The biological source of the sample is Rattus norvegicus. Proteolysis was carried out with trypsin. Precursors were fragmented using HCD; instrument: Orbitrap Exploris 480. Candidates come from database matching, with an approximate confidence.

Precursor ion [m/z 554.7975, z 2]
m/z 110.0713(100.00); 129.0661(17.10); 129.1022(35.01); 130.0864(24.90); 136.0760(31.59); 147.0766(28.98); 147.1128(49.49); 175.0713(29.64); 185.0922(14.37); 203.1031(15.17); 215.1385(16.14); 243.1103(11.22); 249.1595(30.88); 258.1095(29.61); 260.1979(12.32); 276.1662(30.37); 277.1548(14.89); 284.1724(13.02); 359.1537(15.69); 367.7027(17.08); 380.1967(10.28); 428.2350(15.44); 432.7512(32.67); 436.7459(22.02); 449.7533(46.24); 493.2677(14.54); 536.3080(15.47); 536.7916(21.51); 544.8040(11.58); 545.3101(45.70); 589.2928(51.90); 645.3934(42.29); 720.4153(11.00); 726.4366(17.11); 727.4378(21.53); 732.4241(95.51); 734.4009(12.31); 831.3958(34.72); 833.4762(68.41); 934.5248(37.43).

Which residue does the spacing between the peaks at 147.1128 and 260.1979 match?
For a gap of 113.0851, the match is leucine or isoleucine (L/I), with residue mass 113.0841.

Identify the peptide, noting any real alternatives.
SSTTSGTQVLK
Probability correct: 0.99

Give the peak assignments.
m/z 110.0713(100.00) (?); 129.0661(17.10) (?); 129.1022(35.01) (y1-H2O); 130.0864(24.90) (y1-NH3); 136.0760(31.59) (?); 147.0766(28.98) (a2); 147.1128(49.49) (y1); 175.0713(29.64) (b2); 185.0922(14.37) (internal TT-H2O); 203.1031(15.17) (internal TT); 215.1385(16.14) (?); 243.1103(11.22) (?); 249.1595(30.88) (?); 258.1095(29.61) (b3-H2O); 260.1979(12.32) (y2); 276.1662(30.37) (?); 277.1548(14.89) (?); 284.1724(13.02) (?); 359.1537(15.69) (b4-H2O); 367.7027(17.08) (?); 380.1967(10.28) (?); 428.2350(15.44) (?); 432.7512(32.67) (?); 436.7459(22.02) (?); 449.7533(46.24) (?); 493.2677(14.54) (?); 536.3080(15.47) (?); 536.7916(21.51) (?); 544.8040(11.58) (?); 545.3101(45.70) (?); 589.2928(51.90) (?); 645.3934(42.29) (y6); 720.4153(11.00) (?); 726.4366(17.11) (?); 727.4378(21.53) (?); 732.4241(95.51) (y7); 734.4009(12.31) (?); 831.3958(34.72) (?); 833.4762(68.41) (y8); 934.5248(37.43) (y9).

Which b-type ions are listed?
b2.